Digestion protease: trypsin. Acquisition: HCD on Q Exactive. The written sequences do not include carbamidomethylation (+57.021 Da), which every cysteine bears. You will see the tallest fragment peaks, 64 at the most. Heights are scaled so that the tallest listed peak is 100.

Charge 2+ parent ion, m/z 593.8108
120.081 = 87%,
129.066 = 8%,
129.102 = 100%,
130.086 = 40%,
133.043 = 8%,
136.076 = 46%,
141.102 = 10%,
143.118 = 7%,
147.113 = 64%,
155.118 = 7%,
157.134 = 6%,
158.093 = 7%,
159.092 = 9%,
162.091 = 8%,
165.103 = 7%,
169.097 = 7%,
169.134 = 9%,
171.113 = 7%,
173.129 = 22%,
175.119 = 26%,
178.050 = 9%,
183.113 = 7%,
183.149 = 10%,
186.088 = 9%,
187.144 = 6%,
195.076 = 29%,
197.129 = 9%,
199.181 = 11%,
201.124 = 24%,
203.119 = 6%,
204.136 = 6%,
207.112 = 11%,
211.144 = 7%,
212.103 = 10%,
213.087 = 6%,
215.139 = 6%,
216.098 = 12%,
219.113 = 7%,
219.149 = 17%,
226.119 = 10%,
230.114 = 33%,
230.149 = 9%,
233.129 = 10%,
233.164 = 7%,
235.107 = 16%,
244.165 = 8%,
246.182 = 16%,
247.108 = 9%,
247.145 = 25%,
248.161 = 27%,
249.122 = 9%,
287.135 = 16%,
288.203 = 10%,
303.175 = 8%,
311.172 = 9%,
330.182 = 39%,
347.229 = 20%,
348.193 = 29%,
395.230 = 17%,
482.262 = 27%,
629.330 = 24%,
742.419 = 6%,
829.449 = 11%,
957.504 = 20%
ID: TQGASLFSFTK, 0.99
PTMs: none
Formula: C54H83N13O17
Monoisotopic mass: 1185.6030 Da
Matched intensity: 52%
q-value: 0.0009
Precursor neutral mass: 1185.607 Da
Termini: one end was not made by the enzyme
Order not shown by the fragments: T1-Q2
Fragment annotation:
147.113	y1
248.161	y2
395.230	y3
482.262	y4
629.330	y5
742.419	y6
829.449	y7
957.504	y9
230.114	b2
287.135	b3
129.102	y1-H2O
130.086	y1-NH3
230.149	y2-H2O
212.103	b2-H2O
213.087	b2-NH3
216.098	GAS internal
330.182	SLF-H2O internal
348.193	SLF internal
120.081	immonium F